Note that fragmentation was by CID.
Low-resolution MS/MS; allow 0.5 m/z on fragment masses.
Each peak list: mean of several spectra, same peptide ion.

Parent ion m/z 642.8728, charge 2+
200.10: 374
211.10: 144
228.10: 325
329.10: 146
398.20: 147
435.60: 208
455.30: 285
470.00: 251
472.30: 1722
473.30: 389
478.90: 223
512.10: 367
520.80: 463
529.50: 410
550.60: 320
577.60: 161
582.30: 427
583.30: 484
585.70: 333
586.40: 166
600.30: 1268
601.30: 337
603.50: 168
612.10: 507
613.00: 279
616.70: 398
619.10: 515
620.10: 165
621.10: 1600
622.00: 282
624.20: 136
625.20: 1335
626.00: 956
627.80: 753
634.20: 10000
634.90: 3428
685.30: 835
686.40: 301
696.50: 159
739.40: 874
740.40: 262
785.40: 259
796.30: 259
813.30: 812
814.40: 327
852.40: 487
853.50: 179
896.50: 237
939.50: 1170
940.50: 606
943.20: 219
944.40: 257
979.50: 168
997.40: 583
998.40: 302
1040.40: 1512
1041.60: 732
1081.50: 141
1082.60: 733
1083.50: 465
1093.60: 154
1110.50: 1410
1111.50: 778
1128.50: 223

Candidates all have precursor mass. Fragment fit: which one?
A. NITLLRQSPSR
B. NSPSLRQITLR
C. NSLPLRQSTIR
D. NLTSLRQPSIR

Candidate D.

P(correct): 99%
Fragment matches: {"200.10": "a2", "228.10": "b2", "329.10": "b3", "472.30": "y4", "473.30": "y4 iso1", "512.10": "b5-17", "582.30": "y5-18", "583.30": "y5-17", "600.30": "y5", "601.30": "y5 iso1", "634.20": "precursor-18^2", "685.30": "b6", "686.40": "b6 iso1", "739.40": "y6-17", "740.40": "y6-17 iso1", "785.40": "a7", "796.30": "b7-17", "813.30": "b7", "814.40": "b7 iso1", "852.40": "y7-17", "853.50": "y7-17 iso1", "939.50": "y8-17", "940.50": "y8-17 iso1", "997.40": "b9", "998.40": "b9 iso1", "1040.40": "y9-17", "1041.60": "y9-17 iso1", "1082.60": "a10", "1110.50": "b10", "1111.50": "b10 iso1"}